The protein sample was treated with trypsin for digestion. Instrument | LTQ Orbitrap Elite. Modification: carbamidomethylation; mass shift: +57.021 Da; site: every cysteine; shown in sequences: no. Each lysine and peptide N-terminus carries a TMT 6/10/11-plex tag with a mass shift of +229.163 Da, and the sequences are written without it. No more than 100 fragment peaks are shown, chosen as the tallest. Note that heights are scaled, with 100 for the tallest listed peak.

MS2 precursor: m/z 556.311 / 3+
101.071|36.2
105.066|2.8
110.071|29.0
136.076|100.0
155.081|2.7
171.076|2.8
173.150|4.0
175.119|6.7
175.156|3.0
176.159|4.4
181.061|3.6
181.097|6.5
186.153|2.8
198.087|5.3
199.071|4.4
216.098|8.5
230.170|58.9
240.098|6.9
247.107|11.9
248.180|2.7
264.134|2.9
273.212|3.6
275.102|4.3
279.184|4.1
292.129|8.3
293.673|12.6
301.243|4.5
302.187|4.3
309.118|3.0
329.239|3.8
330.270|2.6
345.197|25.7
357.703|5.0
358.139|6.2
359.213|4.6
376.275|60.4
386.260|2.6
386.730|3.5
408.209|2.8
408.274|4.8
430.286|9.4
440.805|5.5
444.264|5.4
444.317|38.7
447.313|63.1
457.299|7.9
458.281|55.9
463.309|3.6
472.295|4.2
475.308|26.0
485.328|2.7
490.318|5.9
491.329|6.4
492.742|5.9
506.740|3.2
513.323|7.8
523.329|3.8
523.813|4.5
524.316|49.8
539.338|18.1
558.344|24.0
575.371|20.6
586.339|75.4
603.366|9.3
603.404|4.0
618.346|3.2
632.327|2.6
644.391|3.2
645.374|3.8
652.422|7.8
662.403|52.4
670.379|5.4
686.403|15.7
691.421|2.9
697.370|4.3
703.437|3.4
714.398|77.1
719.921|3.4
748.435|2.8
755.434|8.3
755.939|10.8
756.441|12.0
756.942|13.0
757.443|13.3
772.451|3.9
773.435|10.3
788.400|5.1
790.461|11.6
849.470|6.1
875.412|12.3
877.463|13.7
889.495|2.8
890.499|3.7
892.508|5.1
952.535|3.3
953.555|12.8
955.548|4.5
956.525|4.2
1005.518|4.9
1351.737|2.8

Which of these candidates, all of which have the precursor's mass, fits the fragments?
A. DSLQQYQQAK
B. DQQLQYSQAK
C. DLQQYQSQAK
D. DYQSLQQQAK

C fits best.

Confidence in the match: very high
Annotated peaks: 101.071 -> Imm-Q, 136.076 -> Imm-Y, 198.087 -> int QS-H2O, 216.098 -> int QS, 230.170 -> cleaved tag, 264.134 -> int QY-CO, 292.129 -> int QY, 345.197 -> b1, 376.275 -> y1, 386.730 -> y5-H2O^2+, 430.286 -> a2, 447.313 -> y2, 458.281 -> b2, 558.344 -> a3, 575.371 -> y3, 586.339 -> b3, 644.391 -> y4-H2O, 645.374 -> y4-NH3, 662.403 -> y4, 686.403 -> a4, 697.370 -> b4-NH3, 714.398 -> b4, 772.451 -> y5-H2O, 773.435 -> y5-NH3, 790.461 -> y5, 849.470 -> a5, 877.463 -> b5, 1005.518 -> b6